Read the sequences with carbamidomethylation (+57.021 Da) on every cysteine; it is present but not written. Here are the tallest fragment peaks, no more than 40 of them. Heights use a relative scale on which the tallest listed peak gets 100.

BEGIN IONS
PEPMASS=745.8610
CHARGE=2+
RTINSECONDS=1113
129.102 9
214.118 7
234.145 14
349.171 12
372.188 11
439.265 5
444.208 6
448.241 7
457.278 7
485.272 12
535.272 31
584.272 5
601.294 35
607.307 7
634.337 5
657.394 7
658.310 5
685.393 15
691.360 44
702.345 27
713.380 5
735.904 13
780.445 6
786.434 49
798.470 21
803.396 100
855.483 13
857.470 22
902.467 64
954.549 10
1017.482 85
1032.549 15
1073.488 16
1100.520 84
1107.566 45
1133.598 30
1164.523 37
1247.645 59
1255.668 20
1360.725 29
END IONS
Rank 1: GGVIM(ox)DVTTPEEAR, probability 99%
Modified residues: oxidation on M5
Monoisotopic mass: 1489.7083 Da
Share of listed intensity explained: 45%
Cleavages seen: 7 of 13
From protein: pyridoxal 5'-phosphate synthase (glutamine hydrolyzing) (PPAR00522_LOCUS1067, A0A7S0UN04)
Position in protein: 22-35
Neutral mass: 1489.707 Da
Order not shown by the fragments: G1-V3, P10-R14
Marked peaks:
m/z 214.118: b3
m/z 584.272: y5-NH3
m/z 601.294: y5
m/z 702.345: y6
m/z 803.396: y7
m/z 902.467: y8
m/z 1017.482: y9
m/z 1100.520: y10-CH4SO
m/z 1164.523: y10

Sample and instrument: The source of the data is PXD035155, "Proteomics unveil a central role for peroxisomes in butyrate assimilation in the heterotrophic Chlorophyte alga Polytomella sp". Organism: Polytomella sp. SAG 198.80. Conditions of this sample: strain: SAG 198.80; material: cells; medium: HBP medium with butyrate (1 gC/L); time: exponential growth phase. For digestion, trypsin was used. Spectra from Q Exactive HF.